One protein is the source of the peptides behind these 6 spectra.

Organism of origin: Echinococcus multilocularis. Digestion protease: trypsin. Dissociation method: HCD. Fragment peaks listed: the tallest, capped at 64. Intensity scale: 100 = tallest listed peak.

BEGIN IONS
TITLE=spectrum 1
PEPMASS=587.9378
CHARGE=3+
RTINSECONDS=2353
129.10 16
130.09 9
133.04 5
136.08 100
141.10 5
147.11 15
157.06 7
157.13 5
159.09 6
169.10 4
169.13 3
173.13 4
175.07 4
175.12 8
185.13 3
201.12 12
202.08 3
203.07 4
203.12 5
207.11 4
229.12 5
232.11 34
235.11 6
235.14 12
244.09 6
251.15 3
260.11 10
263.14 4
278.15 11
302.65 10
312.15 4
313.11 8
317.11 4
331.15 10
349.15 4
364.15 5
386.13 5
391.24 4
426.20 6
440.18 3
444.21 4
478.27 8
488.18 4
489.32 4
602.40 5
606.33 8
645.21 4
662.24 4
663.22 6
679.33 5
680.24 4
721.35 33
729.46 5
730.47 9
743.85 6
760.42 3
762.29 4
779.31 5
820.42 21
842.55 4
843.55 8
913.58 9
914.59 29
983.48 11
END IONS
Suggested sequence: SDNSFEVYVDQSLMK
Chance of being right: 0.99
Ions assigned: 136.08 is Imm-Y, 721.35 is y6, 820.42 is y7, 129.10 is y1-H2O, 147.11 is y1, 201.12 is internal SL, 235.14 is internal VY-CO, 278.15 is y2, 983.48 is y8, 130.09 is y1-NH3, 606.33 is y5, 478.27 is y4, 663.22 is b6-NH3, 244.09 is internal DQ, 235.11 is internal SF, 386.13 is b4-H2O, 779.31 is b7, 364.15 is internal SFE, 229.12 is internal EV, 263.14 is internal VY, 175.07 is a2, 391.24 is y3, 680.24 is b6, 762.29 is b7-NH3, 203.07 is b2, 349.15 is internal NSF, 317.11 is b3, 207.11 is internal SF-CO, 173.13 is internal SL-CO, 444.21 is internal DQSL, 662.24 is b6-H2O, 202.08 is internal NS

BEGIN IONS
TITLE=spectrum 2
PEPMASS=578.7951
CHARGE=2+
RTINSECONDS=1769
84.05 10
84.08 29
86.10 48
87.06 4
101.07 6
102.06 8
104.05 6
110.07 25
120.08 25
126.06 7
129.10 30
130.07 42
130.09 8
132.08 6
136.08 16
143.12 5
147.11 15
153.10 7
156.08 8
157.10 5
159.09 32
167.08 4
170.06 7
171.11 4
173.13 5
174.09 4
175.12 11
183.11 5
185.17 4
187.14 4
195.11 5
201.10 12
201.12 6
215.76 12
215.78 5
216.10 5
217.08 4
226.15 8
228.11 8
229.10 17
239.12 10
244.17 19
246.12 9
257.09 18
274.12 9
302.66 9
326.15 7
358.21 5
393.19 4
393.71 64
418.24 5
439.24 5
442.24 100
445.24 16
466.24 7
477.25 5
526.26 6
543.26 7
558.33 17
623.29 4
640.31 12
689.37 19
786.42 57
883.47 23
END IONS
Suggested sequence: WSPPMISNPK
Chance of being right: 0.99
Ions assigned: 442.24 is y8++, 393.71 is y7++, 786.42 is y7, 86.10 is Imm-L/I, 159.09 is Imm-W, 129.10 is y1-H2O, 84.08 is Imm-K-NH3, 883.47 is y8, 244.17 is y2, 689.37 is y6, 229.10 is internal PM, 558.33 is y5, 445.24 is y4, 147.11 is y1, 640.31 is internal PPMISN, 201.10 is internal PM-CO, 274.12 is b2, 246.12 is a2, 130.09 is y1-NH3, 226.15 is y2-H2O, 543.26 is internal PMISN, 326.15 is internal PPM, 201.12 is internal IS, 104.05 is Imm-M, 439.24 is internal PPMI, 195.11 is internal PP, 173.13 is internal IS-CO, 358.21 is y3, 183.11 is internal IS-H2O, 87.06 is Imm-N

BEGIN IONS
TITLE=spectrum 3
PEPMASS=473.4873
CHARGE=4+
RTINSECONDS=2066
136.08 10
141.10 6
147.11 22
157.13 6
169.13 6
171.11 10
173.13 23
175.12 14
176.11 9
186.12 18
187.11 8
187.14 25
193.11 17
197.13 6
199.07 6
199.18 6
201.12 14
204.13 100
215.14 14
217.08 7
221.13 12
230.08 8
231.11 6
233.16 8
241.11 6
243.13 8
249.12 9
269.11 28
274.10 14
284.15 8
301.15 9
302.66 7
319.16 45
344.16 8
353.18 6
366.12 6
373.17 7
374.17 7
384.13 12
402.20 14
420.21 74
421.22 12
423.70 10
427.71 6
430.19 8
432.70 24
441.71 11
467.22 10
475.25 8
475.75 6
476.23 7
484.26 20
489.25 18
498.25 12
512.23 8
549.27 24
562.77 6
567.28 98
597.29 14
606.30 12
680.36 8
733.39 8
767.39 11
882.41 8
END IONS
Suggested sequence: HMDKPTATLESLFTDGK
Chance of being right: 0.99
Ions assigned: 204.13 is y2, 567.28 is y5, 420.21 is y4, 319.16 is y3, 269.11 is b2, 187.14 is internal TL-CO, 432.70 is b8-H2O++, 549.27 is y5-H2O, 173.13 is internal SL-CO, 147.11 is y1, 489.25 is b9-H2O++, 186.12 is y2-H2O, 201.12 is internal SL, 215.14 is internal TL, 597.29 is b11-H2O++, 402.20 is y4-H2O, 274.10 is internal TDG, 498.25 is b9++, 221.13 is internal FT-CO, 384.13 is b3, 767.39 is y7, 441.71 is b8++, 301.15 is y3-H2O, 249.12 is internal FT, 680.36 is y6, 243.13 is internal LE, 284.15 is y5++, 512.23 is b4, 882.41 is b8, 187.11 is y2-NH3, 217.08 is internal ES, 366.12 is b3-H2O, 562.77 is b10++, 231.11 is internal FT-H2O, 197.13 is internal TL-H2O, 199.07 is internal ES-H2O, 241.11 is a2

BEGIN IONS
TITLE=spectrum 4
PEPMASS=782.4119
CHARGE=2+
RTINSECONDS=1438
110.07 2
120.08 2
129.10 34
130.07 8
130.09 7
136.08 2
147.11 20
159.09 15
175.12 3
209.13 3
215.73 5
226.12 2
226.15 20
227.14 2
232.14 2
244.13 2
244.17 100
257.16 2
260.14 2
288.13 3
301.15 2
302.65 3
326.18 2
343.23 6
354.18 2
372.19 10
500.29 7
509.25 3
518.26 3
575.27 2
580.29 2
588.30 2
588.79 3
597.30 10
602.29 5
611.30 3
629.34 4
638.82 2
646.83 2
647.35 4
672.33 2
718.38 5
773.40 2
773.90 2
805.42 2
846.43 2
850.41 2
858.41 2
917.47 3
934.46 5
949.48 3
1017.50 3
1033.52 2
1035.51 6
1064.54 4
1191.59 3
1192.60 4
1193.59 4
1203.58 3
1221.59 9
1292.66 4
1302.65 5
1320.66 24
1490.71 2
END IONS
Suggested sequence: KGADKFASETWVPK
Chance of being right: 0.99
Ions assigned: 244.17 is y2, 129.10 is y1-H2O, 1320.66 is b12, 147.11 is y1, 226.15 is y2-H2O, 159.09 is Imm-W, 372.19 is b4, 1221.59 is b11, 130.09 is y1-NH3, 500.29 is b5, 343.23 is y3, 1035.51 is b10, 934.46 is b9, 602.29 is b11-H2O++, 1302.65 is b12-H2O, 718.38 is b7, 629.34 is b6-H2O, 647.35 is b6, 1064.54 is y9, 1193.59 is a11, 1292.66 is a12, 917.47 is y8, 611.30 is b11++, 509.25 is b10-H2O++, 518.26 is b10++, 1017.50 is b10-H2O, 1203.58 is b11-H2O, 288.13 is internal TW, 805.42 is b8, 227.14 is y2-NH3, 120.08 is Imm-F, 354.18 is b4-H2O, 260.14 is internal TW-CO, 257.16 is b3, 773.90 is p-NH3++, 773.40 is p-H2O++, 846.43 is y7

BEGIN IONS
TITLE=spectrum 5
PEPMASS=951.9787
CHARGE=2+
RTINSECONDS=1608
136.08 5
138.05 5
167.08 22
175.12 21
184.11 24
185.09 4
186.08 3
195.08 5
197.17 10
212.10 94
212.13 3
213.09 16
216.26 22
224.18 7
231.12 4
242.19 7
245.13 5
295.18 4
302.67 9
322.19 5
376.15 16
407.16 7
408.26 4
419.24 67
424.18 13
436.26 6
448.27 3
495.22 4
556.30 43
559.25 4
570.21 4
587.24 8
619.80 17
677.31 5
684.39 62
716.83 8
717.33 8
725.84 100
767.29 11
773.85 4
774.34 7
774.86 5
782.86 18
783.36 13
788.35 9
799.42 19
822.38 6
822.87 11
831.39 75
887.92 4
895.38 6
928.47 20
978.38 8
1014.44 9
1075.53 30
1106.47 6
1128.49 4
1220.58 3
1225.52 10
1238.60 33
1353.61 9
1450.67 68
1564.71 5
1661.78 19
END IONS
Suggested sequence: KIPNPDYFEDKHPFR
Chance of being right: 0.99
Ions assigned: 725.84 is y11++, 212.10 is internal PN, 831.39 is y13++, 1450.67 is y11, 419.24 is y3, 684.39 is y5, 556.30 is y4, 1238.60 is y9, 1075.53 is y8, 184.11 is internal PN-CO, 175.12 is y1, 928.47 is y7, 799.42 is y6, 1661.78 is y13, 782.86 is y12++, 619.80 is y9++, 213.09 is internal PD, 376.15 is internal PDY, 424.18 is internal PNPD, 822.87 is y13-NH3++, 767.29 is internal PDYFED, 1353.61 is y10, 717.33 is y11-NH3++, 587.24 is internal PNPDY, 716.83 is y11-H2O++, 242.19 is b2, 774.34 is y12-NH3++, 224.18 is b2-H2O, 436.26 is b4-NH3, 822.38 is y13-H2O++, 1564.71 is y12, 322.19 is y2, 677.31 is y10++, 136.08 is Imm-Y, 245.13 is internal PF, 887.92 is y14++, 185.09 is internal PD-CO, 773.85 is y12-H2O++, 1220.58 is y9-H2O

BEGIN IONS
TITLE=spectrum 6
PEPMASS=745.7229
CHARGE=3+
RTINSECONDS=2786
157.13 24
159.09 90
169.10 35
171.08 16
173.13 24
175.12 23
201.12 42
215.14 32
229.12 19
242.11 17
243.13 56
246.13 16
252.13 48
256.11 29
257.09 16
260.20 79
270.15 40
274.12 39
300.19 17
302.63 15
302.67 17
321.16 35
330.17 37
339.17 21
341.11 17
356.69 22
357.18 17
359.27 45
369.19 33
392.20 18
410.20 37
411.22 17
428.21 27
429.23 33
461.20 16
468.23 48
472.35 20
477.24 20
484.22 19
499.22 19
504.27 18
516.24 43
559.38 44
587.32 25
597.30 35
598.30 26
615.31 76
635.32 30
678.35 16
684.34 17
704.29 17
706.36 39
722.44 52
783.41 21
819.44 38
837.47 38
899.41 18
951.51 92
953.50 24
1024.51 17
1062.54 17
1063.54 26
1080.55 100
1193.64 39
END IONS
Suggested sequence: WSIEVPATSAIENDYSLVLK
Chance of being right: 0.99
Ions assigned: 1080.55 is y9, 951.51 is y8, 159.09 is Imm-W, 260.20 is y2, 615.31 is b5, 243.13 is internal IE, 722.44 is y6, 252.13 is internal PAT-H2O, 359.27 is y3, 559.38 is y5, 516.24 is b4, 201.12 is internal SI, 270.15 is internal PAT, 274.12 is b2, 1193.64 is y10, 837.47 is y7, 330.17 is internal SIE, 597.30 is b5-H2O, 169.10 is internal PA, 429.23 is internal SIEV, 369.19 is b3-H2O, 215.14 is internal IE-CO, 256.11 is b2-H2O, 428.21 is internal AIEN, 587.32 is a5, 173.13 is internal SI-CO, 783.41 is b7, 472.35 is y4, 229.12 is internal EV, 300.19 is internal SLV, 1062.54 is y9-H2O, 1024.51 is b10-H2O, 246.13 is a2

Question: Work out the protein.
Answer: Calnexin (EmuJ_000875100, A0A068YFY2).

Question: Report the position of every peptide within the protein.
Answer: WSIEVPATSAIENDYSLVLK (94-113), HMDKPTATLESLFTDGK (208-224), SDNSFEVYVDQSLMK (234-248), WSPPMISNPK (373-382), KIPNPDYFEDKHPFR (391-405), KGADKFASETWVPK (435-448).

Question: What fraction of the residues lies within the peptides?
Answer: That is 91 of 571 residues, so 16%.